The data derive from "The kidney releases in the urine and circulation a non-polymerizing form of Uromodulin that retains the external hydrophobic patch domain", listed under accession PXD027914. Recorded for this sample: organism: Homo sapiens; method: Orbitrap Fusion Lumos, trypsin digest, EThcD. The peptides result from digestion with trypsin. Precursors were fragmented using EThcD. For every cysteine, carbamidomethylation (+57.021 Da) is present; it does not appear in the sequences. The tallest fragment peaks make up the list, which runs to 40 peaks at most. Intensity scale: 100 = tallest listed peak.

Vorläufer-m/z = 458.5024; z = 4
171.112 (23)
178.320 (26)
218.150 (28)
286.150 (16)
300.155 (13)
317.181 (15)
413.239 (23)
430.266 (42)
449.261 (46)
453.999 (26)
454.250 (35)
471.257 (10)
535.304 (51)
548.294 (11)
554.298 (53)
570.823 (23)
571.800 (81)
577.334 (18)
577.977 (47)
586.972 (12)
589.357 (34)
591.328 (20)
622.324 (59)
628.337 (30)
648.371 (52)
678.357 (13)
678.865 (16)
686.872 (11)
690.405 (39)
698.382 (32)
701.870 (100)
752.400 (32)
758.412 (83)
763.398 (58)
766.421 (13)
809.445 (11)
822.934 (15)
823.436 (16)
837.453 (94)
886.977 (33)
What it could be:
1. VAELFADKNHTLFLGR (prob. 99%)
Calculated monoisotopic mass: 1829.9788 Da | Precursor mass error: +0.9 ppm | Intensity explained: 79% | Bond coverage: 13 of 15 | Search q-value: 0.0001
Labelled peaks:
171.112 (23) [b2]
178.320 (26) [?]
218.150 (28) [?]
286.150 (16) [?]
300.155 (13) [b3]
317.181 (15) [c3]
413.239 (23) [b4]
430.266 (42) [c4]
449.261 (46) [?]
453.999 (26) [precursor-H2O^4]
454.250 (35) [precursor-NH3^4]
471.257 (10) [z8^2]
535.304 (51) [z9^2]
548.294 (11) [?]
554.298 (53) [y14^3]
570.823 (23) [?]
571.800 (81) [c10^2]
577.334 (18) [c5]
577.977 (47) [y15^3]
586.972 (12) [?]
589.357 (34) [z5]
591.328 (20) [?]
622.324 (59) [c11^2]
628.337 (30) [z11^2]
648.371 (52) [c6]
678.357 (13) [?]
678.865 (16) [c12^2]
686.872 (11) [?]
690.405 (39) [z6]
698.382 (32) [?]
701.870 (100) [z12^2]
752.400 (32) [c13^2]
758.412 (83) [z13^2]
763.398 (58) [c7]
766.421 (13) [y13^2]
809.445 (11) [?]
822.934 (15) [z14^2]
823.436 (16) [z14^2+i]
837.453 (94) [c15^2]
886.977 (33) [?]